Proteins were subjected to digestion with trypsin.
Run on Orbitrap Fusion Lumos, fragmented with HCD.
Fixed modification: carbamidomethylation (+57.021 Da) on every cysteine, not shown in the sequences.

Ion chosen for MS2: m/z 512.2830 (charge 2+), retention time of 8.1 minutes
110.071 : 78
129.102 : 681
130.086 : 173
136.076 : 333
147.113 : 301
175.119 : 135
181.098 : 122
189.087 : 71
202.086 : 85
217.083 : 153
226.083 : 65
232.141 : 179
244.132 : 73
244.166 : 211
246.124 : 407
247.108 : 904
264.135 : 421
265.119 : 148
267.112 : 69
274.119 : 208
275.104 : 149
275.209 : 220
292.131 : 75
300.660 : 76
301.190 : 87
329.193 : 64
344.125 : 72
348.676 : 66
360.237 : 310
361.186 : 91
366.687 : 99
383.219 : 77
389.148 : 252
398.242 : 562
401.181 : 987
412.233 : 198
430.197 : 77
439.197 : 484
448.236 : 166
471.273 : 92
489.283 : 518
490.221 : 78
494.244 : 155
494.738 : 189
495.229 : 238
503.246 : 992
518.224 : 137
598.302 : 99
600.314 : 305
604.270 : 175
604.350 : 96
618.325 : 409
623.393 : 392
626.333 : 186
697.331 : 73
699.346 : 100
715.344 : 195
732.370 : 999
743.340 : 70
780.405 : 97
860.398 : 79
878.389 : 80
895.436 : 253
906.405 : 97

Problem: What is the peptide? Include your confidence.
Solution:
1) REDPKPGPK | confident

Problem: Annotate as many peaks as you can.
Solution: [(401.181, "b3+"), (129.102, "y1-H2O+"), (398.242, "y4+"), (623.393, "y6+"), (147.113, "y1+"), (244.166, "y2+"), (626.333, "b5+"), (130.086, "y1-NH3+"), (780.405, "b7+"), (301.190, "y3+")]

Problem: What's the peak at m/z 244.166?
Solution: m/z 244.166 = y2+; the last 2 residues (PK), charge 1+.